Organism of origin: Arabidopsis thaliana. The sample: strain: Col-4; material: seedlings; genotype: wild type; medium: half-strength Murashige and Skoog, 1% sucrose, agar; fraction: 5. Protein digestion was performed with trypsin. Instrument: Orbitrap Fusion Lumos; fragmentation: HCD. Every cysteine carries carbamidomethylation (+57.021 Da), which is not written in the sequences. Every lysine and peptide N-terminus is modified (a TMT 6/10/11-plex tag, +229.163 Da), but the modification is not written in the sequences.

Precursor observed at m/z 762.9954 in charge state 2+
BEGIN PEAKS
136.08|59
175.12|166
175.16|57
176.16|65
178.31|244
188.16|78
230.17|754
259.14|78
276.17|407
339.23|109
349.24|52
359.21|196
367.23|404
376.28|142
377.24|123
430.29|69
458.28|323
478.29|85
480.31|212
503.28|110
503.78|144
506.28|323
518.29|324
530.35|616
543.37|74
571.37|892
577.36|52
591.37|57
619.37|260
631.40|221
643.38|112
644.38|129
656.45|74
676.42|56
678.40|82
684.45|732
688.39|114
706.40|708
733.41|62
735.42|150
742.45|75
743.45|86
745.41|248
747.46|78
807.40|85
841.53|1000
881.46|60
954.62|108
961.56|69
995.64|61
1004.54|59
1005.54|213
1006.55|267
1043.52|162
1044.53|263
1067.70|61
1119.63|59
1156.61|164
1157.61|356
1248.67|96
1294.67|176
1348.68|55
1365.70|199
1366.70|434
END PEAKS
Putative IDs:
1. EVLIPITPGK [99%]
Chemical formula: C66[13C]8H127N13[15N]2O18
Precursor error: +4.6 ppm
Share of listed intensity explained: 40%
Bond coverage: 7 of 9
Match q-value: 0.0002
Assignments: 841.53 y6; 571.37 b3; 230.17 cleaved tag; 684.45 b4; 530.35 y3; 458.28 b2; 631.40 y4; 359.21 b1; 376.28 y1; 954.62 y7; 543.37 a3; 656.45 a4; 430.29 a2; 1067.70 y8; 995.64 b7
Likely interfering peptide: HLYVFDLETR (2+), giving 175.12 y1; 276.17 y2; 480.31 b2; 518.29 y4; 643.38 b3; 742.45 b4; 1004.54 b6